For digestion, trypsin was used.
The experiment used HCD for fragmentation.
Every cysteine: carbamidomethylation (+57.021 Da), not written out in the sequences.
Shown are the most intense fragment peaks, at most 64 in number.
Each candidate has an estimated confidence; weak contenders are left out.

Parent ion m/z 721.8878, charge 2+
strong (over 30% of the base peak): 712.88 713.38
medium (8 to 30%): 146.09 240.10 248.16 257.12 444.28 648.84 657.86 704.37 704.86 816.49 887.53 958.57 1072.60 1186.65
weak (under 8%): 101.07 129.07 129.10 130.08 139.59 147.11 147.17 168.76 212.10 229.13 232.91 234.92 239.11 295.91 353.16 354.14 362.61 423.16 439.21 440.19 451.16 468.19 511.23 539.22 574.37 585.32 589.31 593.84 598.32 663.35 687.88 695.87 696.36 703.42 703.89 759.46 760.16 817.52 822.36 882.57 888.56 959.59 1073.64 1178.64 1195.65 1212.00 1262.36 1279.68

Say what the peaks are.
101.07: a1
129.10: y1-H2O
130.08: y1-NH3
147.11: y1
229.13: a2
239.11: b2-H2O
240.10: b2-NH3
248.16: y2
257.12: b2
353.16: b3-H2O
354.14: b3-NH3
468.19: b4-NH3
539.22: b5-NH3
574.37: y5
585.32: y11-NH3++
589.31: b11-H2O++
593.84: y11++
598.32: b11++
648.84: b12++
657.86: y12++
703.42: y6
712.88: precursor-H2O++
713.38: precursor-NH3++
816.49: y7
887.53: y8
958.57: y9
1072.60: y10
1186.65: y11

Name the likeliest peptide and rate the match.
QQNNAALERGLTK - 99%

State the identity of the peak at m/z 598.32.
The peak at m/z 598.32 is b11++: the first 11 residues (QQNNAALERGL), charge 2+.